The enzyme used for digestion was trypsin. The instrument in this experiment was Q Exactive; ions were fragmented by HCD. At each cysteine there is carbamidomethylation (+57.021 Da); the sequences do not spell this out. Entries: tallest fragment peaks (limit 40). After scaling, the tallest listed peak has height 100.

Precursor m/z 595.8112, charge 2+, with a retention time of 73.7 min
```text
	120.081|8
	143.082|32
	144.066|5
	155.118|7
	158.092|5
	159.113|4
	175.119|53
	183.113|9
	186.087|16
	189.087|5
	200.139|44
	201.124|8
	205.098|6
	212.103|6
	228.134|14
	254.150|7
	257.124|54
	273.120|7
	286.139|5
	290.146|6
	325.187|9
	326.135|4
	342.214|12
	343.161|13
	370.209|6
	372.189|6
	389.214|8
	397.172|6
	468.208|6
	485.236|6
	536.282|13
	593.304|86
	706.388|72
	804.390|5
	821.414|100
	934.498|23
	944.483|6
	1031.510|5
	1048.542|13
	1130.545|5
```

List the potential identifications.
{"AANIDIGFVDR": 0.99}

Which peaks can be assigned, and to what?
120.08 is F immonium, 143.08 is b(2), 158.09 is y(1)-NH3, 175.12 is y(1), 186.09 is internal-AN, 200.14 is internal-NI-CO, 205.10 is internal-GF, 228.13 is internal-NI, 257.12 is b(3), 273.12 is y(2)-NH3, 286.14 is internal-DIG, 290.15 is y(2), 342.21 is a(4), 343.16 is internal-NID, 370.21 is b(4), 372.19 is y(3)-NH3, 389.21 is y(3), 468.21 is b(5)-NH3, 485.24 is b(5), 536.28 is y(4), 593.30 is y(5), 706.39 is y(6), 804.39 is y(7)-NH3, 821.41 is y(7), 934.50 is y(8), 1031.51 is y(9)-NH3, 1048.54 is y(9)

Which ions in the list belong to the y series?
y1, y2, y3, y4, y5, y6, y7, y8 and y9.